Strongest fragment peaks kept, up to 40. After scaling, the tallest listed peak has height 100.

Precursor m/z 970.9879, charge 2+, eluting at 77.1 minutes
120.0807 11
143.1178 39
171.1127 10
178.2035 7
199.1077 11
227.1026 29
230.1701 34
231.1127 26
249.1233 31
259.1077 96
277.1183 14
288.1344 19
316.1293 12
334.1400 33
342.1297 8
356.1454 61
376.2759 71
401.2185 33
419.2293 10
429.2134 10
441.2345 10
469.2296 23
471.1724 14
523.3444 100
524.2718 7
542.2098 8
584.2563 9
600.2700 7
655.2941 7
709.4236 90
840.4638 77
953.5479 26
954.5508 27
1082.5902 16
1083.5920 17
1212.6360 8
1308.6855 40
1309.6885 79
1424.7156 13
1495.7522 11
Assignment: EFGIADPEEIMWFK[TMT6plex] [very high]
Modifications: a TMT 6/10/11-plex tag on K14 | Error: +1.0 ppm | Measured neutral mass: 1939.961 Da | Residues whose order the peaks leave open: E1-F2, I4-D6, P7-E8
Labelled peaks:
ion	m/z
y2	523.3444
b2-H2O	259.1077
y3	709.4236
y4	840.4638
y1	376.2759
PEE internal	356.1454
y8	1308.6855
GI-CO internal	143.1178
whole tag	230.1701
b3	334.1400
a2	249.1233
PE internal	227.1026
y5 M+1	954.5508
y5	953.5479
PEEI internal	469.2296
y6 M+1	1083.5920
y6	1082.5902
DPEE internal	471.1724
b2	277.1183
b3-H2O	316.1293
PE-CO internal	199.1077
immonium F	120.0807
b4-H2O	429.2134
GI internal	171.1127
DPE internal	342.1297
PEEIM internal	600.2700

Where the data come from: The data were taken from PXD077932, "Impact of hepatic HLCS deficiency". The sample was taken from Mus musculus. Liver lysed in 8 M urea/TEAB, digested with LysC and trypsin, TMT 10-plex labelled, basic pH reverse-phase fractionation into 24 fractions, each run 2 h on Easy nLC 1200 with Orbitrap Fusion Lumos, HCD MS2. Sample conditions: run type: fraction series; material: liver; genotype: Hlcs floxed; time: 24 h fasted; tmt mix: eGFP-injected control and iCre-injected Hlcs liver knockout; fraction: 14. Proteolytic enzyme: trypsin. How were the spectra acquired? On Orbitrap Fusion Lumos, using HCD.